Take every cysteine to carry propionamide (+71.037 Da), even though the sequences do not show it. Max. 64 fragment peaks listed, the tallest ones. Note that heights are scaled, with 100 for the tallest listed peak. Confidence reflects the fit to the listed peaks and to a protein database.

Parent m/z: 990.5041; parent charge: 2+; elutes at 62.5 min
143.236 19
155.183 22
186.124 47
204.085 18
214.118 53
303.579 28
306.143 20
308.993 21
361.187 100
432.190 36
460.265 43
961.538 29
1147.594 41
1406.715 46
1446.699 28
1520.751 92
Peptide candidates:
  NVFVNGTTGEGLSLSISER (confidence 90%)
Mods: none
Bonds covered: 6 of 18
Precursor neutral mass: 1978.994 Da
Stretches of unproven order: N1-V2, G6-T8, G9-E10, G11-R19
Peak annotations: b_3 (361.187); y_15 (1520.751); b_2 (214.118); a_2 (186.124); y_14 (1406.715); y_11 (1147.594); y_9 (961.538)

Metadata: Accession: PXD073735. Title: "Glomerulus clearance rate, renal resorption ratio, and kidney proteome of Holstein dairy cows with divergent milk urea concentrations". The sample was obtained from Bos taurus. Conditions of this sample: strain: German Holstein; material: kidney cortex and medulla; medium: total mixed ration, 15% crude protein. For digestion, trypsin was used. Instrument | Q Exactive HF.